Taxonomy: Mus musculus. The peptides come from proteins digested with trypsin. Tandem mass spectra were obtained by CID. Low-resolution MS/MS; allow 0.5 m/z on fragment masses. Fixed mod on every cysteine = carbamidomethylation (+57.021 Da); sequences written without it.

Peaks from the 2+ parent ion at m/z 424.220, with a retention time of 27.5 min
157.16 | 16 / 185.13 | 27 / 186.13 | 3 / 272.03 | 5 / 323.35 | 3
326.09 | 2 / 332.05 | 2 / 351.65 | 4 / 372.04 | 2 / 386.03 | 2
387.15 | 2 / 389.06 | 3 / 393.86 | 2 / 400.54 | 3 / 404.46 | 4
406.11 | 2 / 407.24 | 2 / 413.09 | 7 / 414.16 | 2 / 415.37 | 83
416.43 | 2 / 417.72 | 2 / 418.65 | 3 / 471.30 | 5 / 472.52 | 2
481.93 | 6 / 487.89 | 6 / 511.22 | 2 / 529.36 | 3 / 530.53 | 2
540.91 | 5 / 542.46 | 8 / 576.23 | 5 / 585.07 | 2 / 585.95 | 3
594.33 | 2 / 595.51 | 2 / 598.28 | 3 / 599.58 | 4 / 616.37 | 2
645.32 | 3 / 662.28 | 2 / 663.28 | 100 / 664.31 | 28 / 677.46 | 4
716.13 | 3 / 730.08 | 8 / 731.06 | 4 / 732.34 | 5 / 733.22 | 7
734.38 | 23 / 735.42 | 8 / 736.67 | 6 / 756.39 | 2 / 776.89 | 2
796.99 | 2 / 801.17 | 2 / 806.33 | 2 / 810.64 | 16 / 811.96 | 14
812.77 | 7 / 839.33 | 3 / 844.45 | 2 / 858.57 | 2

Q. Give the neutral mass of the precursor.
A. 846.425 Da, i.e. (m/z − 1.00728) × 2.

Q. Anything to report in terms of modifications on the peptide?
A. Yep: a heavy SILAC label on K7.

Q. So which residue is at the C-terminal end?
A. Lysine (K)

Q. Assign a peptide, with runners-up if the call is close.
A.
1. LASYMEK[Label:13C(6)] (confidence 0.95)

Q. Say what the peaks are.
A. 157.16: a(2); 185.13: b(2); 272.03: b(3); 413.09: y(3); 414.16: y(3) isotope; 415.37: precursor-H2O(2+); 576.23: y(4); 645.32: y(5)-H2O; 663.28: y(5); 664.31: y(5) isotope; 734.38: y(6); 735.42: y(6) isotope

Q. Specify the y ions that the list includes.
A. y3, y4, y5 and y6.

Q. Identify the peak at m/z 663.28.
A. Peak m/z 663.28 -> y(5): the last 5 residues (SYMEK), charge 1+.

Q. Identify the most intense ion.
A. Ion: y(5). m/z: 663.28. Corresponds to the last 5 residues (SYMEK), charge 1+.

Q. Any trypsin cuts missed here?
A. No missed sites.